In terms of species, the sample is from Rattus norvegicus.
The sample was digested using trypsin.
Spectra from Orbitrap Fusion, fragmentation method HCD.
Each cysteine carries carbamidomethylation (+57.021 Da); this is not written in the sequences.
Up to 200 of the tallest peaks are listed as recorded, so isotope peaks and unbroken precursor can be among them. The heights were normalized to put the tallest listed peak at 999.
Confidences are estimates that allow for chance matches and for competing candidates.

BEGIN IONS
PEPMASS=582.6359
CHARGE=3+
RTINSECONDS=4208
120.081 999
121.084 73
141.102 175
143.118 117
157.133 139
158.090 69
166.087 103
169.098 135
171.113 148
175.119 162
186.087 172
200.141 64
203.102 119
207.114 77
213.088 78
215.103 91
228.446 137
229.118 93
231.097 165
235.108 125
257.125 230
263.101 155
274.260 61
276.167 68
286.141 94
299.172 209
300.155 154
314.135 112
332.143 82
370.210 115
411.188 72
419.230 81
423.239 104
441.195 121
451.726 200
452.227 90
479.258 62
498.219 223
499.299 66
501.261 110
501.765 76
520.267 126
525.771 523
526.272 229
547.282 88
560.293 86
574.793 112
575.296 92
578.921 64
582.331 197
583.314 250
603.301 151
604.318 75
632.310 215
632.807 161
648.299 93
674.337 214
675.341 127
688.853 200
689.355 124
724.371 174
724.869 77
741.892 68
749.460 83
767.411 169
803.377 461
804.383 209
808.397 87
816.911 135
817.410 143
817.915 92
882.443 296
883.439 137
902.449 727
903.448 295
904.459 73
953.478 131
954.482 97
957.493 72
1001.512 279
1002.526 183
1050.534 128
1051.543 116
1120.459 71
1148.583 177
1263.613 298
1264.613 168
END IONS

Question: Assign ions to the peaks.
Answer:
| m/z | ion |
|---|---|
| 120.08 | F immonium |
| 902.45 | y7 |
| 803.38 | y6 |
| 1263.61 | y10 |
| 903.45 | y7 M+1 |
| 1001.51 | y8 |
| 257.13 | internal GQA |
| 632.31 | y10 2+ |
| 674.34 | y5 |
| 804.38 | y6 M+1 |
| 299.17 | b3 |
| 451.73 | y7 2+ |
| 688.85 | y11 2+ |
| 1148.58 | y9 |
| 724.37 | y12 2+ |
| 186.09 | internal GQ |
| 1264.61 | y10 M+1 |
| 175.12 | y1 |
| 632.81 | y10 2+ M+1 |
| 263.10 | internal DF |
| 300.16 | internal ALD |
| 171.11 | b2 |
| 817.41 | y14 2+ M+1 |
| 816.91 | y14 2+ |
| 675.34 | y5 M+1 |
| 235.11 | internal DF-CO |
| 689.36 | y11 2+ M+1 |
| 143.12 | a2 |
| 370.21 | b4 |
| 574.79 | y9 2+ |
| 501.26 | y8 2+ |
| 423.24 | y3 |
| 229.12 | internal LD |
| 575.30 | y9 2+ M+1 |
| 817.92 | y14 2+ M+2 |
| 452.23 | y7 2+ M+1 |
| 808.40 | y14-NH3 2+ |
| 560.29 | y4 |
| 724.87 | y12 2+ M+1 |
| 501.77 | y8 2+ M+1 |
| 121.08 | F immonium M+1 |
| 158.09 | y1-NH3 |
| 276.17 | y2 |

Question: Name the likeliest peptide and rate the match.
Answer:
- IGQALDFVVENHFTR [99%]

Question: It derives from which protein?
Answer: Collagen alpha-3(VI) chain (Col6a3, A0A8I6AHL9), residues 322 to 336; number of other genes with the same peptide: 1.

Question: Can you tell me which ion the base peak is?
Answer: The annotation at m/z 120.081 is F immonium, which stands for the immonium ion of phenylalanine.